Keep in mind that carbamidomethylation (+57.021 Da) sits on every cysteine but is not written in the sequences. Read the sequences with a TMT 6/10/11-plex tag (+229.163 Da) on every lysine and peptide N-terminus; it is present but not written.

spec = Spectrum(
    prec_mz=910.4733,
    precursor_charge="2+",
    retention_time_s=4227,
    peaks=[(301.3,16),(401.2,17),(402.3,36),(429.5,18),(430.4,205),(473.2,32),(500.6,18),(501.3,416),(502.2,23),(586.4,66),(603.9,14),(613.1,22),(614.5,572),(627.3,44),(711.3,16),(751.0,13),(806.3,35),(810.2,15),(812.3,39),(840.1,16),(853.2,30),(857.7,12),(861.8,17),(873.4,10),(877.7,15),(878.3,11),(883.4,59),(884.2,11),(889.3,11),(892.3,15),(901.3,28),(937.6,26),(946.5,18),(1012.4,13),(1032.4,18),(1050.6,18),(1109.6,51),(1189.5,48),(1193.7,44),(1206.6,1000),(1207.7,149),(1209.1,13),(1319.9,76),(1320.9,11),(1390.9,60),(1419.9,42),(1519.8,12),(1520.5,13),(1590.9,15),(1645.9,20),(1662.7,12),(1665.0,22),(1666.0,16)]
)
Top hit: AEAIPPEAGQPEPER
Confidence in the match: 99%
Bond coverage: 9 of 14
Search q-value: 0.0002
Fragment assignments: 301.3 [b1], 402.3 [a2], 430.4 [b2], 473.2 [a3], 501.3 [b3], 502.2 [b3 isotope], 586.4 [a4], 614.5 [b4], 627.3 [y5], 883.4 [y8], 884.2 [y8 isotope], 937.6 [b7], 1109.6 [y10], 1189.5 [y11-17], 1193.7 [b10], 1206.6 [y11], 1207.7 [y11 isotope], 1319.9 [y12], 1320.9 [y12 isotope], 1390.9 [y13], 1419.9 [b12], 1645.9 [b14]

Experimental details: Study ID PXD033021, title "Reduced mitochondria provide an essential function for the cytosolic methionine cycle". The sample was obtained from Paratrimastix pyriformis. The sample: material: cells; tmt channels: differential centrifugation subcellular fractions (LOPIT). Digestion protease: trypsin. Instrument: Orbitrap Fusion (fragmentation by CID). The fragment scans are low resolution (about ±0.5 m/z).